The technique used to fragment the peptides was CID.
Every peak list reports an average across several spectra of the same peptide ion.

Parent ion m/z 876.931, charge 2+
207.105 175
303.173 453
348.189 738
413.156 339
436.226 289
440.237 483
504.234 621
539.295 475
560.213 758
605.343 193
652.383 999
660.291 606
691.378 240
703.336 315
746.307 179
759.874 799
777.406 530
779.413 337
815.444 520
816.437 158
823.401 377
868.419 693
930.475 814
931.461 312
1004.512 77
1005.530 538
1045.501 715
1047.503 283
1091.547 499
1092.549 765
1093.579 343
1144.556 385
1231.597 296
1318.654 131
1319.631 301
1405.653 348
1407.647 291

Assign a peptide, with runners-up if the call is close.
  SFLSSSVDDYLVHQR: almost certain, 99%

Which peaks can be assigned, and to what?
303.17 is y(2); 440.24 is y(3); 539.30 is y(4); 652.38 is y(5); 815.44 is y(6); 930.48 is y(7); 1045.50 is y(8); 1144.56 is y(9); 1231.60 is y(10); 1318.65 is y(11); 1405.65 is y(12); 703.34 is y(12)++; 759.87 is y(13)++; 348.19 is b(3); 504.23 is b(5)-H2O; 207.11 is a(2); 868.42 is prec-NH3++; 816.44 is y(6) isotope

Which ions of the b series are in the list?
b3.